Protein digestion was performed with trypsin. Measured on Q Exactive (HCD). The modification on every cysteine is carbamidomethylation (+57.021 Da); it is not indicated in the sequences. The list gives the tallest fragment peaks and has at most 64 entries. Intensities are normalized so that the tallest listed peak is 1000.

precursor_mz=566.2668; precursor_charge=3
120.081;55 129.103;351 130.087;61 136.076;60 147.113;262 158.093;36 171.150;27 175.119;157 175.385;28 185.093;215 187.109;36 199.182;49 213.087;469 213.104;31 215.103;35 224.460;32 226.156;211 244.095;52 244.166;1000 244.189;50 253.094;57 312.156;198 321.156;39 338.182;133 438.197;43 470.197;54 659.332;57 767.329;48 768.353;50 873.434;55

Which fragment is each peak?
[(147.113, "y1"), (244.166, "y2"), (659.332, "y6"), (873.434, "y8"), (213.087, "b2"), (312.156, "b3"), (470.197, "b8^2"), (129.103, "y1-H2O"), (130.087, "y1-NH3"), (226.156, "y2-H2O"), (767.329, "b14-NH3^2"), (185.093, "a2"), (187.109, "internal DV-CO"), (215.103, "internal DV"), (244.095, "internal QD"), (253.094, "internal HD")]

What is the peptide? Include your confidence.
PDVVEM(+15.99)HDVTAQDPK
Estimated probability: 98%

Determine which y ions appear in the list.
y1, y2, y6 and y8.

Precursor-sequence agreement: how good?
Calc. m/z 566.2664, error +0.7 ppm.